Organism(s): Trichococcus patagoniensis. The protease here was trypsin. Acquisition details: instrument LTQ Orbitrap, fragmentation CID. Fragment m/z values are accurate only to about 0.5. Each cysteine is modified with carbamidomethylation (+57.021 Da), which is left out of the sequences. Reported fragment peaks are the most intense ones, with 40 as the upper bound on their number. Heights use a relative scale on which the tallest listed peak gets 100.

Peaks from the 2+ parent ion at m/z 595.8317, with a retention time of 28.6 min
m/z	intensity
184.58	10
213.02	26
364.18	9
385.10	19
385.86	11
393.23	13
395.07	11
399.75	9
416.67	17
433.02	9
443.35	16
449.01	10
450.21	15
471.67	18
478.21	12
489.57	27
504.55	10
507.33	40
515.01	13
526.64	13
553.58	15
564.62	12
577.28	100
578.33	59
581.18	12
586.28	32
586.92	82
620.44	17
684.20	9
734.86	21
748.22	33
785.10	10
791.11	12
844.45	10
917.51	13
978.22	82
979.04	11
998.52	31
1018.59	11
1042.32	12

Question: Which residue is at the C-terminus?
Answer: That is arginine (R).

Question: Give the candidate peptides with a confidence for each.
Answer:
#1 IVTEQLNFAR, 0.99

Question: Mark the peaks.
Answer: 393.23 y3+ +FAR; 507.33 y4+ +N; 620.44 y5+ +L; 748.22 y6+ +Q; 978.22 y8+ +TE; 213.02 b2+ +IV; 443.35 b4+ +TE; 684.20 b6+ +QL; 998.52 b9-H2O+; 586.92 parent-H2O++; 979.04 y8+ isotope

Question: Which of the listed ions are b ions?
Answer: b2, b4 and b6.

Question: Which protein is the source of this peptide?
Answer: ATP-dependent helicase/nuclease subunit A (addA, A0A2T5IL05), residues 284 to 293.

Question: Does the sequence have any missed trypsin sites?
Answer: There are none.

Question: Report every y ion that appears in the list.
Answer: y3, y4, y5, y6 and y8.